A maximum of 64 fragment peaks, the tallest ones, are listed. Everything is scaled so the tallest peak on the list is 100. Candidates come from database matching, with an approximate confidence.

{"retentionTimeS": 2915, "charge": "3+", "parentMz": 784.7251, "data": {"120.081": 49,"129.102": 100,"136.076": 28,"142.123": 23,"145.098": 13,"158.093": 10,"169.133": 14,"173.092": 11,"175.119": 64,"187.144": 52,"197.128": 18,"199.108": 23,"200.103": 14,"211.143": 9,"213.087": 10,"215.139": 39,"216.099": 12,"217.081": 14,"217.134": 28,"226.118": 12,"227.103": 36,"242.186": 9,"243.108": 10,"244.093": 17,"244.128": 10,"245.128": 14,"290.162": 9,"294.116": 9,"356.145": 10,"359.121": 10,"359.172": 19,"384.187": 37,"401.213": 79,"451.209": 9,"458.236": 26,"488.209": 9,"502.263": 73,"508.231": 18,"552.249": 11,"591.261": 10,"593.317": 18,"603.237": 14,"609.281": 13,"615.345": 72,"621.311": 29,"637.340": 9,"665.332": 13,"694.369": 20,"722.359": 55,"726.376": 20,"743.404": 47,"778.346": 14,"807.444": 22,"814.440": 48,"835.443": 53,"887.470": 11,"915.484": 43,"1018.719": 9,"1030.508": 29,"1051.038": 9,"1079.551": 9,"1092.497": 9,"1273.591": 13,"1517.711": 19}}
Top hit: ITGGQAHGLPFNEDTAQLTPER
Estimated probability: 99%
Molecular formula: C101H158N30O35 | Precursor mass error: +1.2 ppm | Bond coverage: 13 of 21 | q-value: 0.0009 | Neutral mass: 2351.153 Da | Termini: one end was not made by the enzyme
Explained peaks: y1 175.119; y3 401.213; y4 502.263; y5 615.345; y6 743.404; y7 814.440; y8 915.484; y9 1030.508; y11 1273.591; y13 1517.711; b2 215.139; b7 665.332; b8 722.359; b9 835.443; b11 1079.551; y1-NH3 158.093; y3-NH3 384.187; y6-NH3 726.376; b2-H2O 197.128; b10-NH3++ 458.236; a2 187.144; a7 637.340; a9 807.444; TA-CO internal 145.098; TA internal 173.092; TP internal 199.108; QA internal 200.103; LP internal 211.143; TGG internal 216.099; DT internal 217.081; PF-CO internal 217.134; PE internal 227.103; GGQ internal 243.108; NE internal 244.093; PF internal 245.128; NED internal 359.121; PFN internal 359.172; PFNED internal 603.237; imm F 120.081

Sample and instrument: Proteolytic enzyme: trypsin. Which instrument? Q Exactive HF.